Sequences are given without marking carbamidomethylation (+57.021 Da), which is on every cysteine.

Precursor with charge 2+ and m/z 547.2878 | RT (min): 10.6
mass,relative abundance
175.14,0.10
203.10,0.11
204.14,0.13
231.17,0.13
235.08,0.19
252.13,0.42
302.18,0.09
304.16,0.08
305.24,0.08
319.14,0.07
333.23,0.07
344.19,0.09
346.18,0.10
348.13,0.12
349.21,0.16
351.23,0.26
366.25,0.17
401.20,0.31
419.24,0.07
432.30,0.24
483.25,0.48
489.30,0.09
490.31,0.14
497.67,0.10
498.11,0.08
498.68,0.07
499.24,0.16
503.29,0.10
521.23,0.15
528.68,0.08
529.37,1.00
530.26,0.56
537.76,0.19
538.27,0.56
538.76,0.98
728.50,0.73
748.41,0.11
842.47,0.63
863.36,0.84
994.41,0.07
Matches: {"NHNPAIATAGK": "90%"}
Modifications: none
Formula: C46H76N16O15
Calculated monoisotopic mass: 1092.5676 Da
Matched intensity: 36%
Bonds covered: 4 of 10
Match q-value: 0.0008
From protein: 3-oxoacid CoA-transferase (AB1Y20_008429, A0AB34IT38)
Position in protein: 216-226
Precursor neutral mass: 1092.561 Da
Residues whose order the peaks leave open: P4-A9, G10-K11
Fragment ions: [(204.14, "y2"), (235.08, "b2-17"), (252.13, "b2"), (348.13, "b3-18"), (349.21, "b3-17"), (366.25, "b3"), (490.31, "y10^2+"), (538.76, "precursor-18^2+"), (728.50, "y8"), (842.47, "y9")]

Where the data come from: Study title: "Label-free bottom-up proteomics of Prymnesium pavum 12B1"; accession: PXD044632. Sample origin: Prymnesium parvum. Sample details: strain: 12B1; material: lyophilized cell pellet; extract: tryptic peptides (urea/SDS lysate). Enzymatic digestion was performed using trypsin. Peptides were fragmented with CID and the spectra were recorded on Orbitrap Fusion. Fragment tolerance: 0.5 m/z.